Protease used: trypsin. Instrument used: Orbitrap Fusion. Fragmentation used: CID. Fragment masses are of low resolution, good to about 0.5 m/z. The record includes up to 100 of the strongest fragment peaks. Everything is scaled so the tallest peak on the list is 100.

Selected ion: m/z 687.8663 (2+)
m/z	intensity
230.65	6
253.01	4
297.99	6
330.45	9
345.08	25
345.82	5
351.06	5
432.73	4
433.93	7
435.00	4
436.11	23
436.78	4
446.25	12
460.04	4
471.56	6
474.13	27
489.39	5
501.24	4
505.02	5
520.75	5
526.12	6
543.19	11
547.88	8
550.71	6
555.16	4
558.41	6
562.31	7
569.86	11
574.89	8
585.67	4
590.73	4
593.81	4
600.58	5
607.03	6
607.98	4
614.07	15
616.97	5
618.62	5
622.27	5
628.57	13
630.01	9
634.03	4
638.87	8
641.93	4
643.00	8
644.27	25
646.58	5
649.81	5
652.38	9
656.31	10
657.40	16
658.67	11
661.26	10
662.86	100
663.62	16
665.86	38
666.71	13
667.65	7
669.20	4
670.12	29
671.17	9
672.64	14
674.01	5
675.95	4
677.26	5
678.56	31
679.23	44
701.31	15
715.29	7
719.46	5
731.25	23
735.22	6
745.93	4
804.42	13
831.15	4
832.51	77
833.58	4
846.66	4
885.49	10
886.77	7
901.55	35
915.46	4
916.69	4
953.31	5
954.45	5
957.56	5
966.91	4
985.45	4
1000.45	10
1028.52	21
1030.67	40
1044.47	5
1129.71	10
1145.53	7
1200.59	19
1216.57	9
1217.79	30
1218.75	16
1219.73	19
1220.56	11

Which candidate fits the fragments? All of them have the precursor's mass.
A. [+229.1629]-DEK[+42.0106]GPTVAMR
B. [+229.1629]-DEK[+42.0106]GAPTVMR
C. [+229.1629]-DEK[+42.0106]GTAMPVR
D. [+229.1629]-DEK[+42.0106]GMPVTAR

Best fit: D
Matches (b and y ions) = 10 for A, 11 for B, 11 for C and 15 for D.

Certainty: 0.99
Peak labels: 543.19 y5, 731.25 y7, 901.55 y8, 1030.67 y9, 345.08 b1, 474.13 b2, 644.27 b3, 701.31 b4, 832.51 b5, 1028.52 b7, 1129.71 b8, 1200.59 b9, 656.31 y6-H2O, 657.40 y6-NH3, 804.42 a5, 446.25 y4 or a2, 679.23 precursor-H2O++, 833.58 b5 isotope